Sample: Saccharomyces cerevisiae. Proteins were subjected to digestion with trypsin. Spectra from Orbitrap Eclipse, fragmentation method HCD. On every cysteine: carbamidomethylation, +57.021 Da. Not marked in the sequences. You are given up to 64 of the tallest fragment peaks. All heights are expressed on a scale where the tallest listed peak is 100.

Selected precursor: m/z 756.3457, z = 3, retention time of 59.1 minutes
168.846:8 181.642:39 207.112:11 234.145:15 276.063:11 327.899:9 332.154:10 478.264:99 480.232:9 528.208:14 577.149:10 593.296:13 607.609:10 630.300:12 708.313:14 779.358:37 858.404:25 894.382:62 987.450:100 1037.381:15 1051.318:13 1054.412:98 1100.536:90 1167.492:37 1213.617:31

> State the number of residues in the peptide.
The peptide is 21 residues long.

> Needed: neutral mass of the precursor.
Evaluating 3 × (m/z − 1.00728) gives 2266.015 Da.

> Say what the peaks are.
234.145,y2 +SK
478.264,y4 +PF
593.296,y5 +D
708.313,y6 +D
779.358,y7 +A
894.382,y8 +D
1054.412,y9 +C
1167.492,y10 +L
630.300,b7
858.404,b9 +LD
987.450,b10 +E
1100.536,b11 +L
1213.617,b12 +L
1037.381,y9-NH3
276.063,internal CD

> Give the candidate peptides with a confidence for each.
KGWSGGGLDELLCDADDPFSK
Certainty: 99%
Competing matches: nothing close

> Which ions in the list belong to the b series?
b7, b9, b10, b11 and b12.

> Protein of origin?
Protein IVY1 (IVY1, Q04934), residues 293 to 313.

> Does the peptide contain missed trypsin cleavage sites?
The number of missed sites is 1: after K1.

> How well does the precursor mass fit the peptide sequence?
The expected m/z is 756.3477, making the error -2.6 ppm.